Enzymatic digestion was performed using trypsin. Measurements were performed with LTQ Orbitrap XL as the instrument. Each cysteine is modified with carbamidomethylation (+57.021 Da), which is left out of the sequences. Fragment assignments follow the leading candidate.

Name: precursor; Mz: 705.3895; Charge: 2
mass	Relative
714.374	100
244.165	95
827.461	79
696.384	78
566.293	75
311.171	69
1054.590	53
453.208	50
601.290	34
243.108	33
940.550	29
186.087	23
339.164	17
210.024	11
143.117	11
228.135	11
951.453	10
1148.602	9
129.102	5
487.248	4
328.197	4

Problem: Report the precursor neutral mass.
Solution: Evaluating 2 × (m/z − 1.00728) gives 1408.764 Da.

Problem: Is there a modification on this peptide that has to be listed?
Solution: No, none.

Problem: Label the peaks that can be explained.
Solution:
y2: 244.165
y4: 487.248
y5: 601.290
y6: 714.374
y7: 827.461
y8: 940.550
y9: 1054.590
b2: 186.087
b3: 243.108
y1-H2O: 129.102
b4-NH3: 339.164
b5-NH3: 453.208
b6-NH3: 566.293
b11-H2O: 1148.602
precursor-H2O 2+: 696.384
internal IN: 228.135

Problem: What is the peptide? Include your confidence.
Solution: QGGINLILNNEPK 99%

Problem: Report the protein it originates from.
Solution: 4-hydroxyphenylpyruvate dioxygenase (hpd, Q88HC7), residues 52 to 64.